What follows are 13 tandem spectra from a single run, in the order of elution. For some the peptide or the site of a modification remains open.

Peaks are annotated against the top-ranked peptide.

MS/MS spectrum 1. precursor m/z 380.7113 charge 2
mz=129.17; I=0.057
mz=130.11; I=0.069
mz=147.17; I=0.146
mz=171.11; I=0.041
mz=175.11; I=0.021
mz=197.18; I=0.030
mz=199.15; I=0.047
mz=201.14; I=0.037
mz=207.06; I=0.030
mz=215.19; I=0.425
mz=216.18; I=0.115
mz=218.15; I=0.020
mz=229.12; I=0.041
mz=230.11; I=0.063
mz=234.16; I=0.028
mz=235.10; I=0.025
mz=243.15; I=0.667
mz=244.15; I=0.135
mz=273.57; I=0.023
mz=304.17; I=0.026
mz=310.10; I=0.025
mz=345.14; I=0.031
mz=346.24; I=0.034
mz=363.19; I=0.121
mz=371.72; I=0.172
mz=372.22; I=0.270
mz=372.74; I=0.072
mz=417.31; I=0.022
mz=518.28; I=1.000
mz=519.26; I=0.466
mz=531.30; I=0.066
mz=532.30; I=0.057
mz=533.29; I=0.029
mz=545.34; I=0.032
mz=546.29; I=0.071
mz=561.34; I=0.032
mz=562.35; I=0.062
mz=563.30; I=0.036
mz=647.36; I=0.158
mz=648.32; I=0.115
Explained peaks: none
Suggested sequence: unknown

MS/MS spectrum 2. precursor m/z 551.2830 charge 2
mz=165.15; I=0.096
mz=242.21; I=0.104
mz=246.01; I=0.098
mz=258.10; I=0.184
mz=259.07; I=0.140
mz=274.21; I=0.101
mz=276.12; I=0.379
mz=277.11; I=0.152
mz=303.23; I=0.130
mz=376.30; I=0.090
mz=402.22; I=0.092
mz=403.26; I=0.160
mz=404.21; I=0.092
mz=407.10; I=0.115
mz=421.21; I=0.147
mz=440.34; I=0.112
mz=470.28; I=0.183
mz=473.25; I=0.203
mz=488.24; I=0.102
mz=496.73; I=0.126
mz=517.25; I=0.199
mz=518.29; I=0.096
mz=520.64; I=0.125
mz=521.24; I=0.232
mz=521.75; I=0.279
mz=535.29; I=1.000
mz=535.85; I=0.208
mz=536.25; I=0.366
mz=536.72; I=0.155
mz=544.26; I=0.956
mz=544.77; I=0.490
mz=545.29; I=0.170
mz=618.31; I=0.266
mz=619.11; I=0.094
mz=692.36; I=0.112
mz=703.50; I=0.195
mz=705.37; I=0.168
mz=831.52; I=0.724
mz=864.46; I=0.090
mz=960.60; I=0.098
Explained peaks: none
Suggested sequence: no peptide assigned

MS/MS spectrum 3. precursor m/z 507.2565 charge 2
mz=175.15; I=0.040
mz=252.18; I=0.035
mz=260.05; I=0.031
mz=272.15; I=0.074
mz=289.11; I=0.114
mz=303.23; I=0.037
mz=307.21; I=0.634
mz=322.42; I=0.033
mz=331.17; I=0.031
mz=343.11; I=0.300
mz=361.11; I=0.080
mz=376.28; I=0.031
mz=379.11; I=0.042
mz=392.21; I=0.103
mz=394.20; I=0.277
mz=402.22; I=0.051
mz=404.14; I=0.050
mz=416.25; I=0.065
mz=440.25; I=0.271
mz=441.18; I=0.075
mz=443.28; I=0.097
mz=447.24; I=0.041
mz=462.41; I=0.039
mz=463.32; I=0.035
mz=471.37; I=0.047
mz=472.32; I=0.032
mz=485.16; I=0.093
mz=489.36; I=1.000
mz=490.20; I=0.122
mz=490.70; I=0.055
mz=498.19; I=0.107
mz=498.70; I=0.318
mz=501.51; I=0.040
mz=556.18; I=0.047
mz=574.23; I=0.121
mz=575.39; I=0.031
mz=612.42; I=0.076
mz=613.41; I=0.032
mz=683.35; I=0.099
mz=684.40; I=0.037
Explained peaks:
mz,ion
175.15,y1 +R
612.42,y5
331.17,b4
402.22,b5 +A
489.36,b6 +S
303.23,a4
683.35,b8 or y6
498.70,precursor-H2O 2+
490.20,b6 isotope
613.41,y5 isotope
Suggested sequence: SGGEASPPRR [0.60]

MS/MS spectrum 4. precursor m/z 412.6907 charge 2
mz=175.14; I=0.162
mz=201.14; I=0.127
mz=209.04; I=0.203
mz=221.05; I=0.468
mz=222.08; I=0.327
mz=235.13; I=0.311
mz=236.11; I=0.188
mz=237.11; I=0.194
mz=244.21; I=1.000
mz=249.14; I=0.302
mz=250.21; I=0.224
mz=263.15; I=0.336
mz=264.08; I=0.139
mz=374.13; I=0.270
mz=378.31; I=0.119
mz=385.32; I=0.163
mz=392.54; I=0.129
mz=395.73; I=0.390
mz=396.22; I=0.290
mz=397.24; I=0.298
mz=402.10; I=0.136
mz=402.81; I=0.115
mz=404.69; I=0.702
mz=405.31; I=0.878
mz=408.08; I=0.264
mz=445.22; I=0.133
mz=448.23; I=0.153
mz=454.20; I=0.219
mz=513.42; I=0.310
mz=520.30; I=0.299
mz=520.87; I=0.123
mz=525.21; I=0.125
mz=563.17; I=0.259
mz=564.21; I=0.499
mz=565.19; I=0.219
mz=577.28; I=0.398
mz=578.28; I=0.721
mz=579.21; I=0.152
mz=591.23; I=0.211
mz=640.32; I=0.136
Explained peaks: none
Suggested sequence: no reliable match

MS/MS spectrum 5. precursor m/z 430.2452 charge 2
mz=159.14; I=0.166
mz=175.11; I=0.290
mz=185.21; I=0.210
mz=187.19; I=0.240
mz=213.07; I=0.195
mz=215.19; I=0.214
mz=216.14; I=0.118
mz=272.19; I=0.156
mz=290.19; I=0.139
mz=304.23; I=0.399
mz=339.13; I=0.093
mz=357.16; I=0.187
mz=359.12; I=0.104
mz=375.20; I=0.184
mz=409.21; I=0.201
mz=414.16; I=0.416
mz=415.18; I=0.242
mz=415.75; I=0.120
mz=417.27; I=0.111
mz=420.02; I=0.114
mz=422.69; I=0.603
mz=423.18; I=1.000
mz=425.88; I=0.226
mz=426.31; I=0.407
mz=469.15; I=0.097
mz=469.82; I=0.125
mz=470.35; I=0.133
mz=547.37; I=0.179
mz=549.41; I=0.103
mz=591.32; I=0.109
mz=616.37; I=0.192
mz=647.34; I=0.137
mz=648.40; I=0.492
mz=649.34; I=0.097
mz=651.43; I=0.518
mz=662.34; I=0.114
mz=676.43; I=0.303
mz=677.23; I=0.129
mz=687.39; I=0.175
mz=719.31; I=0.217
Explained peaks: none
Suggested sequence: no reliable match

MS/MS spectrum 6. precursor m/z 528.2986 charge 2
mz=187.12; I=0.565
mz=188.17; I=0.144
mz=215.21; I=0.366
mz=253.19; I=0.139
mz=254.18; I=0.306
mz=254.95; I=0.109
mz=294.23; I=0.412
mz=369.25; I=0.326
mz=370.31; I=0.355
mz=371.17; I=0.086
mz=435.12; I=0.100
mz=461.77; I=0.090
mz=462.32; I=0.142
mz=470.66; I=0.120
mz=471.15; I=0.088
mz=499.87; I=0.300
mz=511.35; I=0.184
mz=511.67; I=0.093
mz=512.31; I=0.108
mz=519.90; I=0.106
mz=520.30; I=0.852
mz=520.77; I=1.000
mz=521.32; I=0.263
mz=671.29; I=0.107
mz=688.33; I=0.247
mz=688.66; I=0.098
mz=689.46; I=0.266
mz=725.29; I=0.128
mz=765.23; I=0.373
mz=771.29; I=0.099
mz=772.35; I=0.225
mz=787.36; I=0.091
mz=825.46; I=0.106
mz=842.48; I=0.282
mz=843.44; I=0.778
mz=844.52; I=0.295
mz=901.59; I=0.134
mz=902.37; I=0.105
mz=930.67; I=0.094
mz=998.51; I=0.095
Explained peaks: none
Suggested sequence: unassigned

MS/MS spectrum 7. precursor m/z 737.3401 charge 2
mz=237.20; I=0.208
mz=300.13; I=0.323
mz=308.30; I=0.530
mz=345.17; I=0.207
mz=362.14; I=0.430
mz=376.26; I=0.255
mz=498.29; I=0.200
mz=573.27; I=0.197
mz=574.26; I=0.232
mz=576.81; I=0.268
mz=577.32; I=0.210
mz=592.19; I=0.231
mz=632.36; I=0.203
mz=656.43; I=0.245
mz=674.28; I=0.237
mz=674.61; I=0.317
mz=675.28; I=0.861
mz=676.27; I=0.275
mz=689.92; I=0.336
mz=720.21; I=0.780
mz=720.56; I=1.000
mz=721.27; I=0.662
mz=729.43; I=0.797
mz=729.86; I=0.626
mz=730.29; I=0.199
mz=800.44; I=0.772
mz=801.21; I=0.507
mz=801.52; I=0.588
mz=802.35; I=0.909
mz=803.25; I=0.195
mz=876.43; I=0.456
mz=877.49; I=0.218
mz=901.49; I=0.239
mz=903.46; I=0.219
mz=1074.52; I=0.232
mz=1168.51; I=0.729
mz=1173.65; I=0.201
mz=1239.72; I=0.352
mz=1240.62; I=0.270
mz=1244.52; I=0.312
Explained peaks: none
Suggested sequence: unassigned

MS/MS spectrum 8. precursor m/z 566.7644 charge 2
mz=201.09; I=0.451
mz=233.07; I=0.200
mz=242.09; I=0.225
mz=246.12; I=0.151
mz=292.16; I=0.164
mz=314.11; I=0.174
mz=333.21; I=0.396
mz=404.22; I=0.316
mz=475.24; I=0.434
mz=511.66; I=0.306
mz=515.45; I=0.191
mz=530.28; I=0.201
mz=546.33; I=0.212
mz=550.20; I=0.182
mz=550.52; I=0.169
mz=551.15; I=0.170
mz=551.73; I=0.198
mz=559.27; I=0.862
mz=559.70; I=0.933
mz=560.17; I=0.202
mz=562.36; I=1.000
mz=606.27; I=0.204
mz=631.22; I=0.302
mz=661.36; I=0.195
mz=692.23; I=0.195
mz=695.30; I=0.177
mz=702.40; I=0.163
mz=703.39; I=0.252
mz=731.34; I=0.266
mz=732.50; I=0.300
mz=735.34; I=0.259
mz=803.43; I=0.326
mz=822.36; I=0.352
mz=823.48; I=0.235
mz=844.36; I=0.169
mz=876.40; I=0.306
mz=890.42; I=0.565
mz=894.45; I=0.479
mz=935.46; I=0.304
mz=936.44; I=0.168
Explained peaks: none
Suggested sequence: no confident match

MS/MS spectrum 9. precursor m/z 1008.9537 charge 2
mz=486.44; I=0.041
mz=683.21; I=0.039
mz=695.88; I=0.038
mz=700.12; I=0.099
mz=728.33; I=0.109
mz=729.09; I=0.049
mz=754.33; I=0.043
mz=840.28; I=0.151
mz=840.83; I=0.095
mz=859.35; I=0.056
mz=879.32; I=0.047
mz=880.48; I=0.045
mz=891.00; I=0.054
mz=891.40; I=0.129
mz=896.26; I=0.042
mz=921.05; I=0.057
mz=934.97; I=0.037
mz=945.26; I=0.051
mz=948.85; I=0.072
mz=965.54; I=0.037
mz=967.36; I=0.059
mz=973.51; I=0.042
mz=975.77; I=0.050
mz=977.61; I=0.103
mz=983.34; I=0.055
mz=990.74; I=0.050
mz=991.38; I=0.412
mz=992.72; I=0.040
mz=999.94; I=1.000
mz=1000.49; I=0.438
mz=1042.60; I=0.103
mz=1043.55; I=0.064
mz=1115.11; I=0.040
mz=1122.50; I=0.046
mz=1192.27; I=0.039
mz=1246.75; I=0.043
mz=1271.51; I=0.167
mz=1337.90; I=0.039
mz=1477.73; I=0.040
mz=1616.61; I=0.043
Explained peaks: none
Suggested sequence: unidentified

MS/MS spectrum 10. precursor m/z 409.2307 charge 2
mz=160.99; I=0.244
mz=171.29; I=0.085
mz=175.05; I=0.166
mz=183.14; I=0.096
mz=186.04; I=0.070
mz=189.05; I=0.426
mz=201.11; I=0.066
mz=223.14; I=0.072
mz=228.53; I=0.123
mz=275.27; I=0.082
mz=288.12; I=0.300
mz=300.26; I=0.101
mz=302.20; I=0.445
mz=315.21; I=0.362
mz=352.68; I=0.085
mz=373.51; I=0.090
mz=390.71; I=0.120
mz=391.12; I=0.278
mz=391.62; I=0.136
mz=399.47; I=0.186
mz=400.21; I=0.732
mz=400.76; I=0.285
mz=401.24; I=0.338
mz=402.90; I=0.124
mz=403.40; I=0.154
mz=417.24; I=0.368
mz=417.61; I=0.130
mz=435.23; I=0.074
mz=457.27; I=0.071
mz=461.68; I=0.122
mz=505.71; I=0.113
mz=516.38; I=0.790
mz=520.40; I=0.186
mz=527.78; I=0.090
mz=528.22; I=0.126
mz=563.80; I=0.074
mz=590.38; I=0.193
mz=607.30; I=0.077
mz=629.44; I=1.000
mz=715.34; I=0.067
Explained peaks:
mz,ion
175.05,y1 +R
288.12,y2 +L
417.24,y3 +E
516.38,y4 +V
629.44,y5 +L
315.21,y5 2+
189.05,b2 +GM
302.20,b3 +L
160.99,a2
400.21,precursor-H2O 2+
Suggested sequence: GMLVELR [0.85]

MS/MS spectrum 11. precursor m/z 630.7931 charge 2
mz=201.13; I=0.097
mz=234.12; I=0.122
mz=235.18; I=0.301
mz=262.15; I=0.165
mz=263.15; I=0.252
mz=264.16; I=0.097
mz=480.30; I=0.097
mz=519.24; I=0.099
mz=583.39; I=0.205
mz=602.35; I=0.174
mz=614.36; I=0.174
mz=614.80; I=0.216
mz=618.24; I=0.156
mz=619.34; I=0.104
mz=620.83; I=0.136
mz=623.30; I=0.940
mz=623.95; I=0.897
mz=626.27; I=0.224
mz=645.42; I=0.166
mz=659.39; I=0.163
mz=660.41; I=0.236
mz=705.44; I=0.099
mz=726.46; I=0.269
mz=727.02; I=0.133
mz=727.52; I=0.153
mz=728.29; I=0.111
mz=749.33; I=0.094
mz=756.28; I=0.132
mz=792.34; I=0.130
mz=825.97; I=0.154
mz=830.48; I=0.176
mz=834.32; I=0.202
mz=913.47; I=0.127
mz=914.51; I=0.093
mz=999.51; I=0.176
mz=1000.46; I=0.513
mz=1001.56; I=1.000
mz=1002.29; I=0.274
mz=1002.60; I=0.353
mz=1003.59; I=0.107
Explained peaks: none
Suggested sequence: unassigned

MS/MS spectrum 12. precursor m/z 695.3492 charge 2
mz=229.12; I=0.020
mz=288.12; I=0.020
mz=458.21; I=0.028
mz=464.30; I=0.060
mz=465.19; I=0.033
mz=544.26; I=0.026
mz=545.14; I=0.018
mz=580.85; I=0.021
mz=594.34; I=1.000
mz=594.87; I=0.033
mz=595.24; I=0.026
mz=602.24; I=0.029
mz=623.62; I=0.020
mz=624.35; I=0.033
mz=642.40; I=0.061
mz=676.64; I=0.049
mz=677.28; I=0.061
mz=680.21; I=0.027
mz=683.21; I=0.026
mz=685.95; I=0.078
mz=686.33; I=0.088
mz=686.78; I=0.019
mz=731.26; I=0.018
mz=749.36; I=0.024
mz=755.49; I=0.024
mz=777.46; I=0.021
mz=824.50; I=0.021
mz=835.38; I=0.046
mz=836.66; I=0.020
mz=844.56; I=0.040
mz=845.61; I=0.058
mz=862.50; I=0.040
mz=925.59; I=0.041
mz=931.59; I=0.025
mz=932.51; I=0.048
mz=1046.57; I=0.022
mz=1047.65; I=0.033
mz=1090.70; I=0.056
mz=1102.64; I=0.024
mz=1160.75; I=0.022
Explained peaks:
mz,ion
288.12,y2 +LR
458.21,y4 +GL
676.64,y6 +FA
1090.70,y10
594.34,y11 2+ +P
932.51,b9
1102.64,b11 +GL
Suggested sequence: SDPPTTDFAGLLR [0.60]

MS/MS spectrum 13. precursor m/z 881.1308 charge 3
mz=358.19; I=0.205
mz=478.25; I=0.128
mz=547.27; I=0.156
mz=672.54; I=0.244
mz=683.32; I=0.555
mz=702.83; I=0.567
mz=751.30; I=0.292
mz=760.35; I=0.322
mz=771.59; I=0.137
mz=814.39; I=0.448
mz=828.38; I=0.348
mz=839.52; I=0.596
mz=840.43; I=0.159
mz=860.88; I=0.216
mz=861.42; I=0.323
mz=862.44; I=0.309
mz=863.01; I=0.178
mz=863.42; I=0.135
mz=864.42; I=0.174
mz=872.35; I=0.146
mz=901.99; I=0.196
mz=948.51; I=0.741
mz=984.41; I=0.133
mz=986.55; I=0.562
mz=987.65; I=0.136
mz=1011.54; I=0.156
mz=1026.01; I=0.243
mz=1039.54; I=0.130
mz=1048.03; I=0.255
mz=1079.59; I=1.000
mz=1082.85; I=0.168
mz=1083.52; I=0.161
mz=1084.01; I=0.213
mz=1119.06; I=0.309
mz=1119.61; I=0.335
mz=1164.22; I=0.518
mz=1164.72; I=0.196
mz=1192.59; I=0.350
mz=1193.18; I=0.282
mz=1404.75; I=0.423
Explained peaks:
mz,ion
672.54,y6
771.59,y7 +V
861.42,y17 2+
1026.01,y20 2+ +TTQ
1082.85,y21 2+ +I
1164.22,y22 2+ +Y
478.25,b4
683.32,b13-H2O 2+
Suggested sequence: NTVYITTQPHGGNVLTSSVLAEALR [0.85]

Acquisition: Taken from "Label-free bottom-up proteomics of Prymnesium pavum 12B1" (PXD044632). The sample analysed here came from Prymnesium parvum. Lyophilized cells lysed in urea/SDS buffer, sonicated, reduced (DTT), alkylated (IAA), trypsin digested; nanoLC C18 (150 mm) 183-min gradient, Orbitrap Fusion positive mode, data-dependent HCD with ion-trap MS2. The sample: strain: 12B1; material: lyophilized cell pellet; extract: tryptic peptides (urea/SDS lysate). The proteins had been digested by trypsin. Instrument and fragmentation method: Orbitrap Fusion, CID. Fragments were measured at unit resolution, so match them within 0.5 m/z.